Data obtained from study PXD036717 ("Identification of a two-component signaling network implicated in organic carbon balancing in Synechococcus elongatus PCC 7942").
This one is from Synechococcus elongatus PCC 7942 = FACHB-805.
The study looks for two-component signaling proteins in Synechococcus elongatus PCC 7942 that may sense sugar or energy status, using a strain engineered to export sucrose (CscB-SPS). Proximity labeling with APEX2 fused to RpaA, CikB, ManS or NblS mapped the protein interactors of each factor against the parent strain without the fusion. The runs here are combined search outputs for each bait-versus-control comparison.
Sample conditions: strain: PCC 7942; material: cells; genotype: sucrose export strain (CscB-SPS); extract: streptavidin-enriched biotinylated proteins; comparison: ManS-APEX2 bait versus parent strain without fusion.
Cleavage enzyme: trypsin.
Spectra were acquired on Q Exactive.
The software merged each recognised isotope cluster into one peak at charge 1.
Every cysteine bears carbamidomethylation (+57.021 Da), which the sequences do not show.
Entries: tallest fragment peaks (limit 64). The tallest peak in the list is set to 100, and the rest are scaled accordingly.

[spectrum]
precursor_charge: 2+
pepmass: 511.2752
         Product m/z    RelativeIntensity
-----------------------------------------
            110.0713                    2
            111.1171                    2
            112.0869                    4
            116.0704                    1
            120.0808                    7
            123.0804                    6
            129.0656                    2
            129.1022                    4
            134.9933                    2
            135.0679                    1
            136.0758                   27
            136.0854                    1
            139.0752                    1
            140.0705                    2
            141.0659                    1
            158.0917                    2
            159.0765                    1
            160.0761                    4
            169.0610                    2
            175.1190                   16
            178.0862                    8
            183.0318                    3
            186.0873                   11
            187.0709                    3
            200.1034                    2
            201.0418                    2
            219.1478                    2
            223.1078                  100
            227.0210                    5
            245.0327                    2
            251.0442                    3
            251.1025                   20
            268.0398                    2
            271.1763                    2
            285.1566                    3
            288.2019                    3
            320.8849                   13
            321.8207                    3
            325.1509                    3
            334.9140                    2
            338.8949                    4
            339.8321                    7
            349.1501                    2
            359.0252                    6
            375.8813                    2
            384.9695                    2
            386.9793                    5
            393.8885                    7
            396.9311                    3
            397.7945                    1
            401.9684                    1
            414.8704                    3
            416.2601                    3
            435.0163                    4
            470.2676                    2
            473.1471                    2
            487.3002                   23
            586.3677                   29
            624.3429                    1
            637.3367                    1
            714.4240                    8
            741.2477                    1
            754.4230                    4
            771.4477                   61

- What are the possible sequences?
  SYGQVAQIR
Certainty: 99%

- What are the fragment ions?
  175.1190	y1
288.2019	y2
416.2601	y3
487.3002	y4
586.3677	y5
714.4240	y6
771.4477	y7
251.1025	b2
158.0917	y1-17
271.1763	y2-17
470.2676	y4-17
754.4230	y7-17
223.1078	a2
186.0873	internal-GQ
200.1034	internal-AQ
285.1566	internal-GQV
349.1501	internal-YGQ
112.0869	Imm-R-17
136.0758	Imm-Y

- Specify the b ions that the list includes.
  b2.